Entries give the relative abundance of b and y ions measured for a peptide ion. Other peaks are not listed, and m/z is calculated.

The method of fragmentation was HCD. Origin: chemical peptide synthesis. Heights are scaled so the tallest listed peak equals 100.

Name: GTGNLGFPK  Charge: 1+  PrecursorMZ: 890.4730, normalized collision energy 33
-----
{147.113, 10%} "y1"
{159.076, 6%} "b2"
{216.098, 2%} "b3"
{244.166, 100%} "y2"
{330.141, 13%} "b4"
{391.234, 24%} "y3"
{443.225, 14%} "b5"
{448.255, 32%} "y4"
{500.246, 12%} "b6"
{561.340, 16%} "y5"
{647.315, 22%} "b7"
{675.382, 3%} "y6"
{732.404, 5%} "y7"
-----

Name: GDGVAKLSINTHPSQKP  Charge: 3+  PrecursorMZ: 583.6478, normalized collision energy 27
-----
{116.071, 74%} "y1"
{173.056, 5%} "b2"
{230.077, 6%} "b3"
{244.166, 6%} "y2"
{278.658, 2%} "y5^2"
{329.146, 8%} "b4"
{347.188, 4%} "y6^2"
{397.711, 3%} "y7^2"
{400.183, 7%} "b5"
{454.733, 2%} "y8^2"
{459.256, 2%} "y4"
{511.275, 2%} "y9^2"
{528.278, 2%} "b6"
{528.788, 3%} "b11^2"
{554.791, 4%} "y10^2"
{556.309, 36%} "y5"
{597.317, 23%} "b12^2"
{611.333, 12%} "y11^2"
{641.362, 7%} "b7"
{645.844, 2%} "b13^2"
{675.380, 11%} "y12^2"
{689.360, 4%} "b14^2"
{693.368, 3%} "y6"
{710.899, 25%} "y13^2"
{728.394, 4%} "b8"
{753.389, 28%} "b15^2"
{788.944, 4%} "y15^2"
{794.416, 3%} "y7"
{817.436, 100%} "b16^2"
{841.478, 4%} "b9"
{908.458, 2%} "y8"
{955.521, 3%} "b10"
{1056.568, 7%} "b11"
{1193.627, 7%} "b12"
-----

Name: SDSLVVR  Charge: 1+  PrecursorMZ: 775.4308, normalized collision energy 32
-----
{175.119, 34%} "y1"
{274.187, 4%} "y2"
{290.098, 15%} "b3"
{403.182, 18%} "b4"
{502.251, 16%} "b5"
{573.372, 100%} "y5"
{601.319, 3%} "b6"
-----

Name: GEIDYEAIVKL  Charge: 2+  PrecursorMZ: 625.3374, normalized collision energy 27
-----
{132.102, 4%} "y1"
{187.071, 56%} "b2"
{260.197, 54%} "y2"
{300.155, 13%} "b3"
{359.265, 22%} "y3"
{415.182, 10%} "b4"
{418.250, 2%} "y7^2"
{472.349, 11%} "y4"
{532.305, 15%} "y9^2"
{543.386, 19%} "y5"
{559.790, 2%} "b10^2"
{578.246, 6%} "b5"
{672.429, 25%} "y6"
{707.288, 4%} "b6"
{778.325, 12%} "b7"
{835.492, 44%} "y7"
{891.409, 12%} "b8"
{950.519, 100%} "y8"
{990.478, 11%} "b9"
{1063.603, 40%} "y9"
-----

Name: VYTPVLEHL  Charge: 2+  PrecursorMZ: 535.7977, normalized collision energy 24
-----
{132.102, 1%} "y1"
{263.139, 61%} "b2"
{269.161, 6%} "y2"
{354.208, 21%} "y6^2"
{364.187, 38%} "b3"
{398.203, 3%} "y3"
{404.732, 42%} "y7^2"
{461.239, 5%} "b4"
{470.250, 2%} "b8^2"
{511.287, 7%} "y4"
{610.356, 6%} "y5"
{707.409, 100%} "y6"
{808.456, 82%} "y7"
{971.520, 11%} "y8"
-----

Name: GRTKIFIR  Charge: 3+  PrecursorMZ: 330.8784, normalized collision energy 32
-----
{158.092, 8%} "b3^2"
{175.119, 51%} "y1"
{214.130, 22%} "b2"
{218.139, 2%} "y3^2"
{222.140, 3%} "b4^2"
{278.682, 10%} "b5^2"
{288.203, 34%} "y2"
{315.178, 8%} "b3"
{352.216, 2%} "b6^2"
{435.271, 100%} "y3"
{443.272, 64%} "b4"
{548.355, 19%} "y4"
-----

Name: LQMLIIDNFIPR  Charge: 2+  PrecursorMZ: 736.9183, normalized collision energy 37
-----
{175.119, 15%} "y1"
{242.150, 100%} "b2"
{272.172, 46%} "y2"
{373.190, 47%} "b3"
{385.256, 8%} "y3"
{486.274, 8%} "b4"
{646.367, 59%} "y5"
{761.394, 25%} "y6"
{874.478, 49%} "y7"
{987.562, 47%} "y8"
{1100.646, 28%} "y9"
{1231.687, 47%} "y10"
-----

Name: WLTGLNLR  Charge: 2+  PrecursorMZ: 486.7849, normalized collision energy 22
-----
{300.171, 32%} "b2"
{337.203, 2%} "y6^2"
{401.218, 6%} "b3"
{402.246, 2%} "y3"
{515.330, 2%} "y4"
{572.352, 16%} "y5"
{673.399, 100%} "y6"
{786.483, 12%} "y7"
-----

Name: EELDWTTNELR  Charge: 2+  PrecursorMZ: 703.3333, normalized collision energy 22
-----
{175.119, 10%} "y1"
{259.092, 39%} "b2"
{288.203, 11%} "y2"
{372.177, 12%} "b3"
{417.246, 8%} "y3"
{460.235, 9%} "y7^2"
{487.203, 14%} "b4"
{517.749, 3%} "y8^2"
{531.289, 16%} "y4"
{574.291, 17%} "y9^2"
{632.336, 46%} "y5"
{638.812, 2%} "y10^2"
{673.283, 13%} "b5"
{733.384, 100%} "y6"
{774.330, 5%} "b6"
{919.463, 43%} "y7"
{1034.490, 40%} "y8"
{1118.464, 1%} "b9"
{1147.574, 22%} "y9"
{1231.548, 1%} "b10"
-----

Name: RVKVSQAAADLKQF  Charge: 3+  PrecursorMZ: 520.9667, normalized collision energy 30
-----
{166.086, 19%} "y1"
{256.177, 7%} "b2"
{285.690, 4%} "b5^2"
{294.145, 26%} "y2"
{349.719, 3%} "b6^2"
{384.272, 7%} "b3"
{385.238, 17%} "b7^2"
{420.756, 22%} "b8^2"
{422.240, 16%} "y3"
{456.275, 11%} "b9^2"
{483.340, 17%} "b4"
{513.788, 100%} "b10^2"
{535.324, 21%} "y4"
{570.330, 28%} "b11^2"
{634.378, 40%} "b12^2"
{650.351, 18%} "y5"
{698.407, 19%} "b13^2"
{721.388, 29%} "y6"
{769.468, 7%} "b7"
{792.425, 25%} "y7"
{840.505, 4%} "b8"
{863.462, 13%} "y8"
{911.542, 4%} "b9"
{1026.569, 18%} "b10"
{1139.653, 15%} "b11"
-----

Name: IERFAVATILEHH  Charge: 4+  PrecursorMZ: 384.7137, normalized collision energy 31
-----
{147.071, 1%} "y2^2"
{156.077, 100%} "y1"
{243.134, 6%} "b2"
{268.135, 12%} "y4^2"
{293.136, 32%} "y2"
{309.174, 4%} "b5^2"
{324.677, 5%} "y5^2"
{358.708, 3%} "b6^2"
{375.201, 5%} "y6^2"
{399.235, 8%} "b3"
{410.719, 2%} "y7^2"
{422.178, 33%} "y3"
{444.751, 3%} "b8^2"
{535.262, 66%} "y4"
{546.303, 5%} "b4"
{617.341, 32%} "b5"
{647.357, 4%} "y11^2"
{648.346, 16%} "y5"
{716.409, 25%} "b6"
{749.394, 9%} "y6"
{787.446, 28%} "b7"
{820.431, 5%} "y7"
{888.494, 21%} "b8"
-----

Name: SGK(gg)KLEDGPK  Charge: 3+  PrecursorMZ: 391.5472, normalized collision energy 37
-----
{145.061, 16%} "b2"
{147.113, 43%} "y1"
{244.166, 35%} "y2"
{301.187, 100%} "y3"
{387.199, 11%} "b3"
{416.214, 34%} "y4"
{514.790, 22%} "y8^2"
{545.257, 28%} "y5"
{658.341, 54%} "y6"
{786.436, 45%} "y7"
-----

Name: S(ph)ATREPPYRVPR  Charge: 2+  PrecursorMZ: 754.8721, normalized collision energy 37
-----
{175.119, 26%} "y1"
{272.172, 51%} "y2"
{371.240, 23%} "y3"
{442.759, 45%} "y7^2"
{507.280, 12%} "y8^2"
{585.331, 14%} "y9^2"
{635.854, 12%} "y10^2"
{671.373, 57%} "y11^2"
{884.510, 100%} "y7"
{1013.553, 22%} "y8"
-----

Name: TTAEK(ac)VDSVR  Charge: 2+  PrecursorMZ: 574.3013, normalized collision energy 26
-----
{203.103, 36%} "b2"
{274.140, 7%} "b3"
{274.187, 3%} "y2"
{361.219, 16%} "y3"
{373.214, 16%} "y6^2"
{403.182, 8%} "b4"
{437.735, 13%} "y7^2"
{473.254, 60%} "y8^2"
{476.246, 54%} "y4"
{523.777, 17%} "y9^2"
{573.288, 10%} "b5"
{575.315, 71%} "y5"
{672.356, 5%} "b6"
{745.420, 56%} "y6"
{787.383, 1%} "b7"
{874.463, 55%} "y7"
{945.500, 100%} "y8"
{1046.548, 3%} "y9"
-----